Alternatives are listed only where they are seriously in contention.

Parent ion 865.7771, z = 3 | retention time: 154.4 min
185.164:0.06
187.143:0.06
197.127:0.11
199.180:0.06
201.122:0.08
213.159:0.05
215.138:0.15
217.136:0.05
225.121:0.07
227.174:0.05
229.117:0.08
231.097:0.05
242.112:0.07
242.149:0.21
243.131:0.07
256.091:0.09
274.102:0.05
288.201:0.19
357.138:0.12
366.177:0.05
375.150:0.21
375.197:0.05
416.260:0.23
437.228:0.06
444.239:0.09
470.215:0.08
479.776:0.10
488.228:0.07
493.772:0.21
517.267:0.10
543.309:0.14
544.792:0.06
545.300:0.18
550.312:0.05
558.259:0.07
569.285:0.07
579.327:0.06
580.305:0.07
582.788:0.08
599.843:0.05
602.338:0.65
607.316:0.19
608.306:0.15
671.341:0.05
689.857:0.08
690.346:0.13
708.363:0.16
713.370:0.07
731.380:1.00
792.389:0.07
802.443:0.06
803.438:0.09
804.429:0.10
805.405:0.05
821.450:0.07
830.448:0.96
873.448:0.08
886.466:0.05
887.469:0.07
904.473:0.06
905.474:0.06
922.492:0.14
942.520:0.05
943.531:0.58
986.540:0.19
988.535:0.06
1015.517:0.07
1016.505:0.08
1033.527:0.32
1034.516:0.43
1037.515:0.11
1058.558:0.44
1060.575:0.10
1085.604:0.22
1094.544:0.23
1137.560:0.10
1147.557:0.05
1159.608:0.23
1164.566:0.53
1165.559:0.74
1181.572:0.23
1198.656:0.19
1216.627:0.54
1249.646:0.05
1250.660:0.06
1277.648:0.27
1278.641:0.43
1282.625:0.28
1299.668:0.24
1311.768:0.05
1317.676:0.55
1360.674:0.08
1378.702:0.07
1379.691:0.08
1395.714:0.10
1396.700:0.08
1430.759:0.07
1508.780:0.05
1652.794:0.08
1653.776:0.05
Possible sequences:
1) LQVEHPVTEMITGTDLVEWQLR picked at isotope +1 - 0.90
Chemical formula: C115H184N30O36S | Calculated mass: 2593.3210 Da | Share of listed intensity explained: 65% | Backbone bonds with an ion: 15 of 21 | Protein match: Methylcrotonoyl-CoA carboxylase subunit alpha, mitochondrial (Mccc1, Q99MR8) | Precursor neutral mass: 2594.309 Da (M+1 peak) | Residues whose order the peaks leave open: L1-Q2, V3-H5, P6-V7, T8-E9, L21-R22
Annotated peaks:
- 288.201: y2
- 416.260: y3
- 602.338: y4
- 731.380: y5
- 830.448: y6
- 943.531: y7
- 1058.558: y8
- 1159.608: y9
- 580.305: y9++
- 1216.627: y10
- 1317.676: y11
- 1430.759: y12
- 242.149: b2
- 607.316: b5
- 803.438: b7
- 1033.527: b9
- 517.267: b9++
- 1164.566: b10
- 582.788: b10++
- 1277.648: b11
- 1378.702: b12
- 689.857: b12++
- 713.370: y5-H2O
- 1299.668: y11-H2O
- 225.121: b2-NH3
- 886.466: b8-H2O
- 1015.517: b9-H2O
- 1016.505: b9-NH3
- 1360.674: b12-H2O
- 185.164: internal LV-CO
- 187.143: internal IT-CO
- 197.127: internal PV
- 201.122: internal VT
- 213.159: internal LV
- 215.138: internal IT
- 229.117: internal VE
- 231.097: internal TE
- 256.091: internal GTD-H2O
- 274.102: internal GTD
- 366.177: internal VEH
- 375.150: internal TGTD
- 558.259: internal PVTEM
- 671.341: internal PVTEMI
- 887.469: b8-H2O 13C
- 1165.559: b10 13C
- 1278.641: b11 13C

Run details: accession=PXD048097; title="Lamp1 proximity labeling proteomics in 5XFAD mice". The sample was taken from Mus musculus. Experimental condition: treatment: proximity labeling with Lamp1 bait. Protease for the digest: trypsin. Tandem mass spectra were obtained on Q Exactive by means of HCD fragmentation.